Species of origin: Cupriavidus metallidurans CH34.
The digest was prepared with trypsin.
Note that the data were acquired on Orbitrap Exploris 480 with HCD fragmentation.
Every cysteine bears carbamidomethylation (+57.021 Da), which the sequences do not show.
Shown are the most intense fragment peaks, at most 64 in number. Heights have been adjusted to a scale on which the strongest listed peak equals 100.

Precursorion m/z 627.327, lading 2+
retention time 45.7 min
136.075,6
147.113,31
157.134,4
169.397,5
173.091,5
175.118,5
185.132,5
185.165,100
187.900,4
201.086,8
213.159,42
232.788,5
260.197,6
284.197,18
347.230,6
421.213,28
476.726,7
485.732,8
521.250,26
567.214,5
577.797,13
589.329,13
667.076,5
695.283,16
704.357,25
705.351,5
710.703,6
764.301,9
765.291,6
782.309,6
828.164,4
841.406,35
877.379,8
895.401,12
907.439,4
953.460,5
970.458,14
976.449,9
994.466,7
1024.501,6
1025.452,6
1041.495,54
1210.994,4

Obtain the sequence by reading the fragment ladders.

Precursor (2+) at m/z 627.327: neutral mass 1252.639 Da.

y series, read from the C-terminus, starting from water plus a proton (19.018):
y1 147.113: +128.095 = K
y2 260.197: +113.084 = L/I
y3 347.230: +87.033 = S
y5 589.329: +242.099 = a gap that may be N + Q (this step gives no order)
y6 704.357: +115.028 = D
y7 841.406: +137.049 = H
y8 970.458: +129.052 = E
y9 1041.495: +71.037 = A
Delta mass, final y ion to intact peptide (MH+): 212.15 = a gap that may be L/I + V (this step gives no order)

b series (read from the N-terminus; start 1.007, a proton):
b2 213.159: +212.152 = a gap that may be L/I + V (this step gives no order)
b3 284.197: +71.038 = A
b? 994.466: +710.269 = an unread stretch
From the last b ion to the whole peptide (MH+ - H2O): 241.17 = a gap that may be K + L/I (this step gives no order)

The steps fix (212.152 Da)AEHD(242.099 Da)SLK, where a mass stands for residues that they leave open. L = Leu or Ile.

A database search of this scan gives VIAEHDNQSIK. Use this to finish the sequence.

VI weighs 212.152, for the gap of 212.152.
NQ weighs 242.102, for the gap of 242.099.
The whole peptide comes to 1252.641 Da, against 1252.639 measured.

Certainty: 0.99
Interpreted peaks: 147.113 [y_1] | 173.091 [AE-CO internal] | 185.165 [a_2] | 201.086 [AE internal] | 213.159 [b_2] | 260.197 [y_2] | 284.197 [b_3] | 347.230 [y_3] | 421.213 [y_7++] | 476.726 [y_8-H2O++] | 485.732 [y_8++] | 521.250 [y_9++] | 577.797 [y_10++] | 589.329 [y_5] | 704.357 [y_6] | 841.406 [y_7] | 970.458 [y_8] | 976.449 [b_9-H2O] | 994.466 [b_9] | 1041.495 [y_9]